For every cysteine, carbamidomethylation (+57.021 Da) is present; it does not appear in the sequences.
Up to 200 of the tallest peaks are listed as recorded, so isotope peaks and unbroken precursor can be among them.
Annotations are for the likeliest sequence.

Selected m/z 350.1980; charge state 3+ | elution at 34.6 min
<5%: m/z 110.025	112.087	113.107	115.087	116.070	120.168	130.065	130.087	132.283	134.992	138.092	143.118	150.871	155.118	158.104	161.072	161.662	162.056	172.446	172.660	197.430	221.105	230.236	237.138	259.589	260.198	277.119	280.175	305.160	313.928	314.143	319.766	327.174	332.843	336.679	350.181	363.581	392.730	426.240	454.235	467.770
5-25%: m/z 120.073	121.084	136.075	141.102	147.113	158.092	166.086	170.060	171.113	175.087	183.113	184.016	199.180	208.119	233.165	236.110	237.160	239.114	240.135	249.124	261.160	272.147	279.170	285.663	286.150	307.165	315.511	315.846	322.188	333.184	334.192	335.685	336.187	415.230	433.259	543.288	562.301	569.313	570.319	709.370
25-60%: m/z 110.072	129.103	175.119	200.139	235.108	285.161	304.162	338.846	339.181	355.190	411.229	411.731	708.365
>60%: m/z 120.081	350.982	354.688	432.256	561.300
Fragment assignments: y1 175.119, y2 304.162, y3 432.256, y4 561.300, y5 708.365, y5 2+ 354.688, y6 2+ 411.229, y7 2+ 467.770, y1-NH3 158.092, y2-H2O 286.150, y3-NH3 415.230, y3-NH3 2+ 208.119, y4-H2O 543.288, y4-H2O 2+ 272.147, a2 200.139, internal LF-CO 233.165, internal FE-CO 249.124, internal LF 261.160, internal FE 277.119, imm(R-NH3) 112.087, imm(F) 120.081, imm(F) isotope 121.084, y5 2+ isotope 355.190, y6 2+ isotope 411.731, y3 isotope 433.259, y4 isotope 562.301, y5 isotope 709.370
What it could be:
* NLLFEKER (0.99)
Elemental formula: C47H77N13O14
Precursor mass error: +0.8 ppm
Share of listed intensity explained: 55%
Bonds covered: 7 of 7
Protein match: Endoplasmic reticulum lectin 1 (ERLEC1, Q96DZ1)
Residues: 158-165

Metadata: Source species: Homo sapiens. Digestion was done with trypsin. Note that fragmentation was by HCD.